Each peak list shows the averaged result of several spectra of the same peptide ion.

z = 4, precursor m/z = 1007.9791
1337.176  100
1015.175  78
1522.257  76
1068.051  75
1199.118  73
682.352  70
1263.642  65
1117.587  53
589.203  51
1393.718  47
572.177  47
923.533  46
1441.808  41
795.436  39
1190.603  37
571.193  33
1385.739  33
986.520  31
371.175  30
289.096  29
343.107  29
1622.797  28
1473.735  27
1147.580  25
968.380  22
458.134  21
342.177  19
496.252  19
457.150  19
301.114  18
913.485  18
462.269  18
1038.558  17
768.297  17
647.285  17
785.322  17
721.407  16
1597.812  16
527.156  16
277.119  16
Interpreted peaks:
496.252,y4
682.352,y6 +SV
795.436,y7 +I
923.533,y8 +K
462.269,y8^2+
1038.558,y9 +D
1385.739,y12 +SFI
1597.812,y14 +PD
986.520,y17^2+ +FAR
1068.051,y18^2+ +Y
1117.587,y19^2+ +V
1199.118,y20^2+ +Y
1263.642,y21^2+ +E
1337.176,y22^2+ +F
1393.718,y23^2+ +L
1473.735,y24^2+ +C(cam)
1522.257,y25^2+ +P
1015.175,y25^3+
1622.797,y27^2+ +SN
1147.580,y29^3+ +PV
289.096,b2 +QC(cam)
589.203,b5 +ADN
785.322,b7 +PV
1190.603,y20-NH3^2+
343.107,b3-NH3
457.150,b4-H2O
458.134,b4-NH3
571.193,b5-H2O
572.177,b5-NH3
768.297,b7-NH3
277.119,int(FE)
301.114,int(ADN)
371.175,int(PC(cam)L)
647.285,int(PC(cam)LFE)
Interpretation: QC(cam)ADNPVSNPC(cam)LFEYVYFARPDSFIDKISVYSAR
Match confidence: 0.99
PTMs: carbamidomethylation on C2 and carbamidomethylation on C11 | Chemical formula: C181H266N46O55S2 | Monoisotopic mass: 4027.8873 Da | Species: Escherichia coli | Order not shown by the fragments: Q1-C2, A3-N5, P6-V7, S8-N9, F18-R20, P21-D22, S23-I25, S29-V30, Y31-R34

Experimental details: Species: Escherichia coli. Which fragmentation method? HCD.